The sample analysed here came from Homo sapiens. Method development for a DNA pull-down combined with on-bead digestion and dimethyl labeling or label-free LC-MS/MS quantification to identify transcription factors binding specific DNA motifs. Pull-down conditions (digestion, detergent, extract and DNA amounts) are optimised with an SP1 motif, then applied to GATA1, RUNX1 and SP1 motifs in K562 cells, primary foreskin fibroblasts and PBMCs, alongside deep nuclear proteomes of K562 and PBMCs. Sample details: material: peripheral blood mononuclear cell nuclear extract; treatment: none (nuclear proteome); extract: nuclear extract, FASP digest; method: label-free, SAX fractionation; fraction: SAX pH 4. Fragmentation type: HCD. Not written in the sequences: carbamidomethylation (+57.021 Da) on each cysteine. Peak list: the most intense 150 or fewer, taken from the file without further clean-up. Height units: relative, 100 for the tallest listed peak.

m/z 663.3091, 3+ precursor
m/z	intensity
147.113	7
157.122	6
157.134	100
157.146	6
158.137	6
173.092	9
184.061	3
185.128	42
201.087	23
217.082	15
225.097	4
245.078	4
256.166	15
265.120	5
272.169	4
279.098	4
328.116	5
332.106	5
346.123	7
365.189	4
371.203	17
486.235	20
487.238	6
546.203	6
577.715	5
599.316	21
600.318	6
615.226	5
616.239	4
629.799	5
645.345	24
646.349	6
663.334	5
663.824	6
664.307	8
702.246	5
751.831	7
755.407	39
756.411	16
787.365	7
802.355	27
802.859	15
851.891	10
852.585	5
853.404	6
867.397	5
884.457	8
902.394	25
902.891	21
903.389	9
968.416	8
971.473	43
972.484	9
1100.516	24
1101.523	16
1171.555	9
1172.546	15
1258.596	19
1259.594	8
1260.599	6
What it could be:
1) AIAETDESAESEGVIDSHK: 0.99
Modifications: none
Formula: C81H130N22O36
Share of listed intensity explained: 79%
Bond coverage: 14 of 18
Species: Homo sapiens
Peaks accounted for:
147.113,y1
157.134,a2
158.137,a2 iso1
173.092,AE-CO internal
185.128,b2
201.087,AE internal
217.082,TD internal
225.097,SH internal
245.078,DE internal
256.166,b3
328.116,ETD-H2O internal
332.106,DES internal
346.123,ETD internal
371.203,y3
486.235,y4
487.238,y4 iso1
599.316,y5
600.318,y5 iso1
629.799,y12^2
751.831,y14^2
755.407,y7
756.411,y7 iso1
802.355,y15^2
802.859,y15^2 iso1
884.457,y8
902.394,y17^2
902.891,y17^2 iso1
903.389,y17^2 iso2
971.473,y9
972.484,y9 iso1
1100.516,y10
1101.523,y10 iso1
1171.555,y11
1258.596,y12
1259.594,y12 iso1
1260.599,y12 iso2